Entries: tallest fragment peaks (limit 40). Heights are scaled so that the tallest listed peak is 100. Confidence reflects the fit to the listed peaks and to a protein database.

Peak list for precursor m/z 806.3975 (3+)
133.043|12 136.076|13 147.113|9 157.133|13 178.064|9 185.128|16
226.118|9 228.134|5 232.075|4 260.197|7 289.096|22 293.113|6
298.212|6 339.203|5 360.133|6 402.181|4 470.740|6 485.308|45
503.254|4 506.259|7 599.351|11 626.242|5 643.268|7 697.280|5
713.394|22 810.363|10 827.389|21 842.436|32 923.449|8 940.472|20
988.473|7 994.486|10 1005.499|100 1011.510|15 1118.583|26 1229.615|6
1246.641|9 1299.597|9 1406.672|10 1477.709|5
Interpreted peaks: 147.113 y1 +K, 260.197 y2 +L, 485.308 y4 +PQ, 599.351 y5 +N, 713.394 y6 +N, 842.436 y7 +E, 1005.499 y8 +Y, 503.254 y8^2, 1118.583 y9 +I, 1246.641 y10 +Q, 1406.672 y11 +C(cam), 1477.709 y12 +A, 185.128 b2 +AL, 298.212 b3 +I, 827.389 b8, 940.472 b9 +L, 1011.510 b10 +A, 1299.597 b12 +C(cam)Q, 988.473 y8-NH3, 1229.615 y10-NH3, 810.363 b8-NH3, 923.449 b9-NH3, 994.486 b10-NH3, 157.133 a2, 226.118 int(PQ), 228.134 int(IN), 232.075 int(AC(cam)), 289.096 int(C(cam)Q), 293.113 int(YE), 339.203 int(PQL), 360.133 int(AC(cam)Q), 402.181 int(C(cam)QI), 133.043 imm(C(cam)), 136.076 imm(Y)
Rank 1: ALINGDENLAC(cam)QIYENNPQLK
Reliability: 0.99
Modifications: carbamidomethylation on C11 | Elemental formula: C103H165N29O36S | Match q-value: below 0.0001 | From protein: Ankyrin repeat and IBR domain-containing protein 1 (ANKIB1, Q9P2G1) | Residues: 11-31 | Organism: Homo sapiens | Measured neutral mass: 2416.171 Da | Residues the ladder does not order: A1-L2, N4-N8, P18-Q19

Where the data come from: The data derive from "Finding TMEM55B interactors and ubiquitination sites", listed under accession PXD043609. Organism of origin: Homo sapiens. The study asks how the lysosomal protein TMEM55B coordinates cellular responses to oxidative stress. GFP-tagged TMEM55B (wild type or the PPXY-motif mutant P66A) was immunoprecipitated from U2OS cells treated with or without sodium arsenite, and the interactors and ubiquitination sites of TMEM55B were identified by mass spectrometry. The sample: strain: U2OS; material: cells; genotype: overexpression of TMEM55B-GFP; extract: GFP immunoprecipitation, gel bands. Proteins were subjected to digestion with trypsin. Instrument: Orbitrap Fusion Lumos, HCD.